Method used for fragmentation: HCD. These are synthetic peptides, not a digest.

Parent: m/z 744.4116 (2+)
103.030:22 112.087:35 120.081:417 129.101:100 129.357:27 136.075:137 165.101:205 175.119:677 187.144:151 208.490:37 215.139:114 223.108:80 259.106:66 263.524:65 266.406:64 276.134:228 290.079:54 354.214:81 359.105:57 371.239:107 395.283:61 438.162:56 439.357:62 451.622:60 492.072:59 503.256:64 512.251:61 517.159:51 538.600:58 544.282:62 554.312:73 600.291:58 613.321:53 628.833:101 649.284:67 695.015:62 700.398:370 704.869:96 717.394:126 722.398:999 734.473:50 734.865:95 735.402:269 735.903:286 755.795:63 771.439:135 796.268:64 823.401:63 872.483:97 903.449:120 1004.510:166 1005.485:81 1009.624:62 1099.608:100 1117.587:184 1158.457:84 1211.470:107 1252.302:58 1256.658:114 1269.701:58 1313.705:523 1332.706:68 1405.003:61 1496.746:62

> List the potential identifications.
1) TIRLTGETINVDR: 99%

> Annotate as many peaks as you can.
imm. R-NH3 at 112.087 | y1 at 175.119 | a2 at 187.144 | b2 at 215.139 | b3-NH3 at 354.214 | b3 at 371.239 | y4 at 503.256 | y11-NH3 2+ at 628.833 | y6 at 717.394 | parent-H2O 2+ at 735.402 | parent-NH3 2+ at 735.903 | b7 at 771.439 | b8 at 872.483 | y8 at 903.449 | y9 at 1004.510 | b10 at 1099.608 | y10 at 1117.587 | y11-NH3 at 1256.658 | b12 at 1313.705

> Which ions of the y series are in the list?
y1, y4, y6, y8, y9 and y10.

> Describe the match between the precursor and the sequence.
The mass error is -1.1 ppm, as the calculated m/z is 744.4125.

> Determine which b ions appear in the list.
b2, b3, b7, b8, b10 and b12.

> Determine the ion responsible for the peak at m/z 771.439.
The ion b7 gives the peak at m/z 771.439; it corresponds to the first 7 residues (TIRLTGE), charge 1+.